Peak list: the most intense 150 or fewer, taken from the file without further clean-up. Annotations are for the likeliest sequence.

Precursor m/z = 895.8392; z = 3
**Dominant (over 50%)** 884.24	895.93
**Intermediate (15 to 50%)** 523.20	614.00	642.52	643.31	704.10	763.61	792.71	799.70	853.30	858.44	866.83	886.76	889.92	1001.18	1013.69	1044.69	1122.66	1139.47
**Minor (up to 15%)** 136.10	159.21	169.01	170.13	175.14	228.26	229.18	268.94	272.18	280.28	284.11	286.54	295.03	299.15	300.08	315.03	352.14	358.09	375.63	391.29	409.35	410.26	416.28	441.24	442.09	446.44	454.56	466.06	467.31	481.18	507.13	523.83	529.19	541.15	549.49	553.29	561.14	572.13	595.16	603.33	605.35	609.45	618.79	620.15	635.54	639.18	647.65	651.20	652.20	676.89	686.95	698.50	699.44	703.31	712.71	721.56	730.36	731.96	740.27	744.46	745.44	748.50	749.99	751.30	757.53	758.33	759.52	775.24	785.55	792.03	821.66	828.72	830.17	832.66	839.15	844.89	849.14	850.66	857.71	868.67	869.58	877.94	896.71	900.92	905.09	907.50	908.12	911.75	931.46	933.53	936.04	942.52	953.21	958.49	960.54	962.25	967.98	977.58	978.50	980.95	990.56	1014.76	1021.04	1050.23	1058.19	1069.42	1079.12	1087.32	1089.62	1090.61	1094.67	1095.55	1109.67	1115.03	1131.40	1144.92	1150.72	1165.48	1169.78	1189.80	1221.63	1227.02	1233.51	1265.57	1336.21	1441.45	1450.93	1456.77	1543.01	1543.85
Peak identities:
mz,ion
175.14,y1
416.28,y3
699.44,y6
1013.69,y10
1169.78,y12
1227.02,y13
614.00,y13²⁺
1543.01,y17
821.66,y18²⁺
962.25,y21²⁺
1139.47,y25²⁺
1189.80,y26²⁺
409.35,b4
635.54,b6
763.61,b8
931.46,b10
1044.69,b11
523.20,b11²⁺
686.95,b15²⁺
1079.12,b25²⁺
391.29,b4-H2O
280.28,a3
889.92,precursor-H2O³⁺
1014.76,y10 isotope
1543.85,y17 isotope
Putative IDs:
1) HGLTPEAGPALVTGASGGVGSVAVALLKR [high]
Modified residues: none; Mass error: -0.6 ppm; Share of listed intensity explained: 22%; Cleavages seen: 15 of 28; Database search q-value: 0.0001; Residues whose order the peaks leave open: H1-L3, P5-E6, A7-G8, P9-A10, T13-A15, G18-V19, G20-A23, V24-A25, L27-K28

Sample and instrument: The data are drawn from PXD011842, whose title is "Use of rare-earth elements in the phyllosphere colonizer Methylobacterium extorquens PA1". Taxonomy: Methylorubrum extorquens PA1. Recorded for this sample: strain: PA1; material: bacterial cells; setting: in planta (Arabidopsis thaliana phyllosphere). Proteolytic enzyme: trypsin. Fragment spectra were generated by HCD and measured on Orbitrap Fusion. Fragments were measured at unit resolution, so match them within 0.5 m/z.